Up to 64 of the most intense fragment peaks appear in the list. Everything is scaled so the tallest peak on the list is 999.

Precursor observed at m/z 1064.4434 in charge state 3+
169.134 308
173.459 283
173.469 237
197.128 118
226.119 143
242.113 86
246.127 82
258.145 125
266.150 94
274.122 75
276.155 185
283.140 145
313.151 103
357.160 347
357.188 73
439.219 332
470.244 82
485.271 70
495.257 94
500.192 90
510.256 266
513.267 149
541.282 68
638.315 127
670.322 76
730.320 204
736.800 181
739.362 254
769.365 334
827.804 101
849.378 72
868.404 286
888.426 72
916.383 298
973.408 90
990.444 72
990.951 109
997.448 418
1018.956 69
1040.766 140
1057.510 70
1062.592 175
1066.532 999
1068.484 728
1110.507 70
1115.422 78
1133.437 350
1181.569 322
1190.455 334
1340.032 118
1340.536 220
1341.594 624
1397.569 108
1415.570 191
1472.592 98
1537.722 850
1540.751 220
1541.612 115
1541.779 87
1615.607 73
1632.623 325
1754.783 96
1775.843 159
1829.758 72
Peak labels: nothing assigned
Proposed peptides: unknown
Observed mass: 3190.308 Da

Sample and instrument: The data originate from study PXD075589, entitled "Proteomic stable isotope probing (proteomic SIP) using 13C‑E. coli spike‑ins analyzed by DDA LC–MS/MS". Conditions of this sample: organism: mouse gut microbiome with Escherichia coli spike-in; material: feces peptides spiked with E. coli peptides; treatment: 13C-labeled E. coli peptide spike-in; dose: 2 atom% 13C. Digestion of the proteins employed trypsin. The mass spectrometer used was Orbitrap Fusion, with HCD as the fragmentation method.